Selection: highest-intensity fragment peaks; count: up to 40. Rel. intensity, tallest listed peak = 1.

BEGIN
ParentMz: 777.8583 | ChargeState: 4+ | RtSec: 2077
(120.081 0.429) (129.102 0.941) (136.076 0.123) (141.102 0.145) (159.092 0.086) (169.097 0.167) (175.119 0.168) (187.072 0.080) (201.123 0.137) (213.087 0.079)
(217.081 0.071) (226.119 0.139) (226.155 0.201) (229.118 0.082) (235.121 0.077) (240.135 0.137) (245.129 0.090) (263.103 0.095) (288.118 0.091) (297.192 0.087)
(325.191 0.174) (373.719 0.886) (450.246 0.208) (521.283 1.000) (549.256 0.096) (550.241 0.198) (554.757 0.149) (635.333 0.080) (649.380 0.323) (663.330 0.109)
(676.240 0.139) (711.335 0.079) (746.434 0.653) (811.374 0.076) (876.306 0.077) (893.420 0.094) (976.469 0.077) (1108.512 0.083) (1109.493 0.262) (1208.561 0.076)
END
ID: QFGPHLTETDVFDAEKDDSDDPKAFQR (90%)
Molecular formula: C135H198N36O49
Precursor mass error: -2.2 ppm
Cleavages seen: 7 of 26
Observed mass: 3107.404 Da
Stretches of unproven order: Q1-D13, A14-E15, K16-D21, F25-Q26
Fragment assignments: 120.081 F immonium, 175.119 y1+, 187.072 internal DA, 213.087 internal DP, 217.081 internal TD, 226.155 internal PK, 235.121 internal PH, 263.103 internal FD, 297.192 internal PKA, 325.191 y5++, 373.719 y6++, 450.246 y3+, 521.283 y4+, 549.256 b5-H2O+, 550.241 b5-NH3+, 554.757 b10-H2O++, 649.380 y5+, 663.330 b6-NH3+, 711.335 y12++, 746.434 y6+, 811.374 y14++, 893.420 b8-NH3+, 1108.512 b10-H2O+, 1109.493 b10-NH3+, 1208.561 b11-NH3+

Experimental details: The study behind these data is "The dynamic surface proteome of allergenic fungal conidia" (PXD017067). Sample details: organism: Alternaria alternata; material: resting conidia. Digestion enzyme: trypsin. Recorded on Q Exactive.